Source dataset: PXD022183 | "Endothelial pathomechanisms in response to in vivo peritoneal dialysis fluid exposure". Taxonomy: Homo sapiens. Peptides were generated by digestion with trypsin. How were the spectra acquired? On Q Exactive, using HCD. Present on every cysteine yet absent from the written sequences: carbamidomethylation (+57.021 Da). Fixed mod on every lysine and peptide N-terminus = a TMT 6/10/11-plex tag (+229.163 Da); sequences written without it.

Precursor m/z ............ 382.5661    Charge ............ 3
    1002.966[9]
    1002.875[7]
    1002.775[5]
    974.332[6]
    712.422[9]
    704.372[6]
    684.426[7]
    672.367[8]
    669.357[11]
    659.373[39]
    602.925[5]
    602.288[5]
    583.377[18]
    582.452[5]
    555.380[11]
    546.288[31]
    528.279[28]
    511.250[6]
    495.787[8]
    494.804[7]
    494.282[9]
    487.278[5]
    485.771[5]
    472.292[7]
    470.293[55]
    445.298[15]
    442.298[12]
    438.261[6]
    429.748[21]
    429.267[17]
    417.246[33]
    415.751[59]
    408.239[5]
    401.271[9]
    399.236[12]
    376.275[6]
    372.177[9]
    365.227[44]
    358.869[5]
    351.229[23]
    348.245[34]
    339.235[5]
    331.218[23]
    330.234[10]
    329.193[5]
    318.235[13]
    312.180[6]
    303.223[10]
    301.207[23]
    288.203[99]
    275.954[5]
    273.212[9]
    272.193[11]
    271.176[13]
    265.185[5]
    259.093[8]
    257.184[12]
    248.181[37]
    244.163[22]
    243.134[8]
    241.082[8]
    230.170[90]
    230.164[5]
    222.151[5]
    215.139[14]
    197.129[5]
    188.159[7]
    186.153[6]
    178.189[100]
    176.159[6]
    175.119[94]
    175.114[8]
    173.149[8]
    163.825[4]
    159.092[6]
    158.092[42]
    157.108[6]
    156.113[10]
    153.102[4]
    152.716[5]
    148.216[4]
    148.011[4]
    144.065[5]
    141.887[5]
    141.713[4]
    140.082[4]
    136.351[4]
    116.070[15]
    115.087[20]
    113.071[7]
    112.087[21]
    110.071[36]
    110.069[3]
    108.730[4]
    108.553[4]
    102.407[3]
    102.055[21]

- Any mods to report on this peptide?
  No, nothing to report.

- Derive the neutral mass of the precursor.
  Subtract 1.00728 from the m/z and multiply the result by 3: 1144.676 Da.

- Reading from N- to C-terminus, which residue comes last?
  Arginine (R)

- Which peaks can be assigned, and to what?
  175.119 [y1 +R] | 288.203 [y2 +I] | 417.246 [y3 +E] | 546.288 [y4 +E] | 659.373 [y5 +L] | 408.239 [y6(2+) +R] | 331.218 [b1 +T] | 244.163 [b2(2+) +R] | 365.227 [b4(2+) +LE] | 429.748 [b5(2+) +E] | 157.108 [y1-18] | 158.092 [y1-17] | 271.176 [y2-17] | 399.236 [y3-18] | 528.279 [y4-18] | 470.293 [b2-17] | 583.377 [b3-17] | 712.422 [b4-17] | 303.223 [a1] | 372.177 [internal-LEE] | 102.055 [imm. E] | 112.087 [imm. R-17] | 230.170 [cleaved tag]

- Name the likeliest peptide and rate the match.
  TRLEEIR
Match confidence: 90%
Competing matches: TRIEELR, 5%
Mass alone cannot separate the I and L versions.

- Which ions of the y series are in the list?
  y1, y2, y3, y4, y5 and y6.

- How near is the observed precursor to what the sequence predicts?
  Calc. m/z 382.5662, error -0.2 ppm.

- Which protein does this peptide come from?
  Deoxyribose-phosphate aldolase (DERA, Q9Y315), residues 138 to 144; number of other genes with the same peptide: 1.

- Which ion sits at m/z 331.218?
  The signal at m/z 331.218 corresponds to b1, namely the first residue (T), charge 1+.